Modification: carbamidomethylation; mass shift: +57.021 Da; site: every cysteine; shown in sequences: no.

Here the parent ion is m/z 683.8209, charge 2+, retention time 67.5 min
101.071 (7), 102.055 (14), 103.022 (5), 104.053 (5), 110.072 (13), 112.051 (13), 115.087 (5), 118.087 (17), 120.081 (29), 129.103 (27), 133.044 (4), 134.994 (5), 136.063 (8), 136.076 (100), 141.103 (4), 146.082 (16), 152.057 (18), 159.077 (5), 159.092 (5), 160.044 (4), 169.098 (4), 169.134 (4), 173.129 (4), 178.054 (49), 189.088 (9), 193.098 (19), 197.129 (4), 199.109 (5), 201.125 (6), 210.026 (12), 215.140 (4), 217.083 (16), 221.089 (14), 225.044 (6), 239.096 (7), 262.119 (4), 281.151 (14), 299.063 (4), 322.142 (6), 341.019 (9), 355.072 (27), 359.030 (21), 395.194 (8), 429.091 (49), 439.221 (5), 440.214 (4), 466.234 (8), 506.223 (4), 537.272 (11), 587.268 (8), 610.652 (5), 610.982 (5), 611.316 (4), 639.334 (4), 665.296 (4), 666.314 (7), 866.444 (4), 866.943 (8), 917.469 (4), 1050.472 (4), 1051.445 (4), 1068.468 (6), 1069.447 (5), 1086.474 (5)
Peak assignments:
102.055  immonium E
118.087  y1
120.081  immonium F
136.076  immonium Y
189.088  a2
217.083  b2
281.151  y2
322.142  int(TGY)
439.221  y4
639.334  y6
1068.468  b10-H2O
1069.447  b10-NH3
1086.474  b10
Matches:
  SEFNSYSLTGYV 90%
Chemical formula: C62H87N13O22
Theoretical neutral mass: 1365.6089 Da
Backbone bonds with an ion: 5 of 11
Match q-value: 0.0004
Source protein: Claudin-2 (CLDN2, P57739)
Residues: 219-230
Species: Homo sapiens
Order not fixed by the main ion series: S1-E2, F3-Y6, S7-L8, T9-G10

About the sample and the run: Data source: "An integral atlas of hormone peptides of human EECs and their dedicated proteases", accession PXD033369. Species of origin: Homo sapiens. Experimental condition: genotype: PCSK2 knockout. The protein sample was treated with trypsin for digestion. Data acquired on Orbitrap Exploris 480.